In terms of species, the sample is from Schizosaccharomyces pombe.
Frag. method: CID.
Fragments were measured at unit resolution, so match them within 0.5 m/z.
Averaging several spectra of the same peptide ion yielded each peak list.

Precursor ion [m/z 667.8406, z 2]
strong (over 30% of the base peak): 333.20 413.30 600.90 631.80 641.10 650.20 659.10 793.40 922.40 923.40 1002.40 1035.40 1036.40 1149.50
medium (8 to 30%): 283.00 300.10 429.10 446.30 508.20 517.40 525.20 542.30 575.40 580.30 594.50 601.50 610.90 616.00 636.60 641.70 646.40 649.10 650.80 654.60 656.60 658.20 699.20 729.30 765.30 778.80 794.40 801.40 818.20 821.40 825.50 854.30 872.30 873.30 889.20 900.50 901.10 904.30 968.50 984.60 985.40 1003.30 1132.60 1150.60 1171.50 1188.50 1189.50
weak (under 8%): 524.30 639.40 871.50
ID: NANLEFEAIWK
Reliability: confident
Competing matches: none in contention
Mods: none | Matched intensity: 65% | Bonds covered: 10 of 10 | Protein match: Probable NAD-specific glutamate dehydrogenase (gdh2, Q9USN5) | Location: 987-997 | Organism: Schizosaccharomyces pombe
Explained peaks: 333.20 [y2], 446.30 [y3], 517.40 [y4], 646.40 [y5], 793.40 [y6], 922.40 [y7], 1035.40 [y8], 1149.50 [y9], 575.40 [y9++], 610.90 [y10++], 300.10 [b3], 413.30 [b4], 542.30 [b5], 818.20 [b7], 889.20 [b8], 1002.40 [b9], 1188.50 [b10], 283.00 [b3-NH3], 524.30 [b5-H2O], 525.20 [b5-NH3], 801.40 [b7-NH3], 871.50 [b8-H2O], 872.30 [b8-NH3], 984.60 [b9-H2O], 985.40 [b9-NH3], 1171.50 [b10-NH3], 659.10 [p-H2O++], 794.40 [y6 13C], 923.40 [y7 13C], 1003.30 [b9 13C], 1036.40 [y8 13C], 1150.60 [y9 13C], 1189.50 [b10 13C]